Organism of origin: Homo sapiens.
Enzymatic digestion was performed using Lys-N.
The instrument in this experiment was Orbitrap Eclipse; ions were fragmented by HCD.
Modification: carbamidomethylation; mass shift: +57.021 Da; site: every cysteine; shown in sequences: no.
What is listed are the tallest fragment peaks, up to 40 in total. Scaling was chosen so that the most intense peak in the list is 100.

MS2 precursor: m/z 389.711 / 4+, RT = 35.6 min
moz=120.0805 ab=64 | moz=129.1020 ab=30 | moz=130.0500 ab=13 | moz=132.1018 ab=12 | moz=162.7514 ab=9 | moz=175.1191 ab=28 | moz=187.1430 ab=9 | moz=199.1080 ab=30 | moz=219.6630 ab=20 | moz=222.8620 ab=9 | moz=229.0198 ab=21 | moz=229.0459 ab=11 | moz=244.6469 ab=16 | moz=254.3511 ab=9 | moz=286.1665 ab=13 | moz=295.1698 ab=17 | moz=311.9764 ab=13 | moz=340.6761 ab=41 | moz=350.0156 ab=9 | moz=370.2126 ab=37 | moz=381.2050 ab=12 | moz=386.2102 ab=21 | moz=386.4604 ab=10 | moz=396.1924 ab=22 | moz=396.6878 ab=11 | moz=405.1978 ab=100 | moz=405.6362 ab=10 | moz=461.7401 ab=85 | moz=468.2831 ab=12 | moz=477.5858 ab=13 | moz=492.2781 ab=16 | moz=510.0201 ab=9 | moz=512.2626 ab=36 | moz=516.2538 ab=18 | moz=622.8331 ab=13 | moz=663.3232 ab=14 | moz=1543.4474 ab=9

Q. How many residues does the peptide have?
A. Length: 12 residues.

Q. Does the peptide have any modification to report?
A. Nope.

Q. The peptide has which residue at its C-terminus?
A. R = arginine.

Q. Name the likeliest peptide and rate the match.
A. KKEFTLEFSRDR (confidence 99%)

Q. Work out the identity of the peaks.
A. 175.1191 = y1; 340.6761 = y5²⁺; 405.1978 = y6²⁺; 461.7401 = y7²⁺; 512.2626 = y8²⁺; 129.1020 = b2²⁺; 516.2538 = y4-NH3; 663.3232 = y5-NH3; 396.1924 = y6-H2O²⁺; 396.6878 = y6-NH3²⁺; 120.0805 = Imm-F

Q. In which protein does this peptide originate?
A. Sarcoplasmic/endoplasmic reticulum calcium ATPase 1 (ATP2A1, O14983), residues 480 to 491; the same sequence is also encoded elsewhere (other genes: 1).

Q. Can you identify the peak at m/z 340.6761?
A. You are looking at y5²⁺ at m/z 340.6761, which corresponds to the last 5 residues (FSRDR), charge 2+.

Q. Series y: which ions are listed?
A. y1, y5, y6, y7 and y8.

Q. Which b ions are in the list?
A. b2.